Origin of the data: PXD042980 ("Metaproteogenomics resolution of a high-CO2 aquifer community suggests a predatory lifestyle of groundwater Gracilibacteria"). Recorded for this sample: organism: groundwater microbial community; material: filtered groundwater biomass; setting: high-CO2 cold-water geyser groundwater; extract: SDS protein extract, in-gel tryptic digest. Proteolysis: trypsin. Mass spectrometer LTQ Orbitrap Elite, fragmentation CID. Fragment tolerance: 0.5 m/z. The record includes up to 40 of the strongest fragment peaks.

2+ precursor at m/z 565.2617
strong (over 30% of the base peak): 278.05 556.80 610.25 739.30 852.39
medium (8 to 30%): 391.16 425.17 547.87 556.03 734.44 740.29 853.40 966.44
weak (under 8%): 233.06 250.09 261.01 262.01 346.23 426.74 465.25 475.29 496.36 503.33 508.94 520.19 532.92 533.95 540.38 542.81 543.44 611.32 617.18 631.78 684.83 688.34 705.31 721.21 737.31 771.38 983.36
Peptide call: YNIENAYDK 99%
Calculated mass: 1128.5088 Da; Mass error: +0.1 ppm; Matched intensity: 78%; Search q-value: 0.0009
Annotation:
* 425.17 = y3
* 496.36 = y4
* 610.25 = y5
* 739.30 = y6
* 852.39 = y7
* 426.74 = y7 2+
* 966.44 = y8
* 278.05 = b2
* 391.16 = b3
* 520.19 = b4
* 705.31 = b6
* 983.36 = b8
* 721.21 = y6-H2O
* 261.01 = b2-NH3
* 503.33 = b4-NH3
* 617.18 = b5-NH3
* 688.34 = b6-NH3
* 250.09 = a2
* 556.03 = precursor-H2O 2+
* 611.32 = y5 isotope
* 740.29 = y6 isotope
* 853.40 = y7 isotope